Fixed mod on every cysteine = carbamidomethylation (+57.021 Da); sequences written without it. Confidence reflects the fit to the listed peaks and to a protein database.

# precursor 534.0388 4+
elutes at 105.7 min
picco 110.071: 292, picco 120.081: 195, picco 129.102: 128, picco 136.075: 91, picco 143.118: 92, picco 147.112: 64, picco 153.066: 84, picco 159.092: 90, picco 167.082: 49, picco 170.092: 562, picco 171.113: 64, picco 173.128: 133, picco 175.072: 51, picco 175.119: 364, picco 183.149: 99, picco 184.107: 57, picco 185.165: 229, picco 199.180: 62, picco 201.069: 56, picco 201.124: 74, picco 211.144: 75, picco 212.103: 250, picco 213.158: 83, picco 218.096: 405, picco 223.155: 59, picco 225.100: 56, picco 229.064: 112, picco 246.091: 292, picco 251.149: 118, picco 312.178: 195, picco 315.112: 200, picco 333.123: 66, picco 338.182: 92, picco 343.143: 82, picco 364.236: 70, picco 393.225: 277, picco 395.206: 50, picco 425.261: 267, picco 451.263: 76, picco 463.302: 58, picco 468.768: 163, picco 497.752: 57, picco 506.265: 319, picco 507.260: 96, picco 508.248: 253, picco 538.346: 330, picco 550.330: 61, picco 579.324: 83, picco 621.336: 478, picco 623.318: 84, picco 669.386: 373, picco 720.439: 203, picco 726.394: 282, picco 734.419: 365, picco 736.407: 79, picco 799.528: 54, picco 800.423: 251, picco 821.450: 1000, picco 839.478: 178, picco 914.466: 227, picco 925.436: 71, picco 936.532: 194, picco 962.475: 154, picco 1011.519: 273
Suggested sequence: VLIHSLGLDSSPNMMLLHR
Confidence: 99%
Molecular formula: C93H157N27O26S2
Monoisotopic mass: 2132.1235 Da
Matched intensity: 35%
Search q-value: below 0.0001
Organism: Mus musculus
Order not fixed by the main ion series: V1-L2, I3-H4, L6-G7, L8-S11
Fragment assignments:
* 175.119 = y1
* 312.178 = y2
* 425.261 = y3
* 538.346 = y4
* 669.386 = y5
* 800.423 = y6
* 914.466 = y7
* 1011.519 = y8
* 506.265 = y8²⁺
* 213.158 = b2
* 463.302 = b4
* 550.330 = b5
* 720.439 = b7
* 497.752 = y8-NH3²⁺
* 185.165 = a2
* 338.182 = internal IHS
* 343.143 = internal PNM
* 364.236 = internal LIH
* 395.206 = internal HSLG
* 451.263 = internal LIHS
* 110.071 = imm H

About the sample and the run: The analysed material came from Mus musculus. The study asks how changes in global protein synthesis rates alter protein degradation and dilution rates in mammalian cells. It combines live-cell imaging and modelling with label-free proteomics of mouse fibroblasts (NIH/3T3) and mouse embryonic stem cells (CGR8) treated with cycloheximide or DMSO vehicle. Protease used: trypsin. Instrument = Orbitrap Exploris 480; fragmentation = HCD.